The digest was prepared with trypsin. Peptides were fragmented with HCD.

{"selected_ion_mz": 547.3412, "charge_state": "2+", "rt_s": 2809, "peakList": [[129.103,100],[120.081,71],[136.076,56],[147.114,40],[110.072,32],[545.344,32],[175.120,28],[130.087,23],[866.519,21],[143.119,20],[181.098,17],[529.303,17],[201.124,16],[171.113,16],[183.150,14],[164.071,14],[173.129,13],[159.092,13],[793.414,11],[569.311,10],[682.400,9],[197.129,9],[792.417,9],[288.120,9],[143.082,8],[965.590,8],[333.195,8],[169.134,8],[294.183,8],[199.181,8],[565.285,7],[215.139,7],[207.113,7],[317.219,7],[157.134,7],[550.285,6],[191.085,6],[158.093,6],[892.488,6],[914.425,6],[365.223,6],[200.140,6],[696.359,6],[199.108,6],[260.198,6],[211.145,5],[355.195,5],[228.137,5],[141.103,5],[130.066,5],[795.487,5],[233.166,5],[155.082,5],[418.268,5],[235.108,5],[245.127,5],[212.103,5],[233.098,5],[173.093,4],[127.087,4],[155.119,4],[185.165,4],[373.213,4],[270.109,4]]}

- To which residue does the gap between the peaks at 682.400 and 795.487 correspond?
  gap=113.087; residue=leucine or isoleucine (L/I); residue mass=113.084

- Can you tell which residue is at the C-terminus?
  Lysine (K)

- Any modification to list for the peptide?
  Modifications to report: none.

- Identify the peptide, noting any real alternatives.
  KVAILGFAFK - 0.99

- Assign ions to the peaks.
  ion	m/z
y1	147.114
y2	294.183
y3	365.223
y5	569.311
y6	682.400
y7	795.487
y8	866.519
y9	965.590
y1-H2O	129.103
y1-NH3	130.087
y6-NH3 2+	333.195
b2-NH3	211.145
imm. F	120.081

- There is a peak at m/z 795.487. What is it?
  Identity of m/z 795.487: y7 - the last 7 residues (ILGFAFK), charge 1+.

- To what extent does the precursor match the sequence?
  Against the calculated m/z of 547.3421, the error is -1.6 ppm.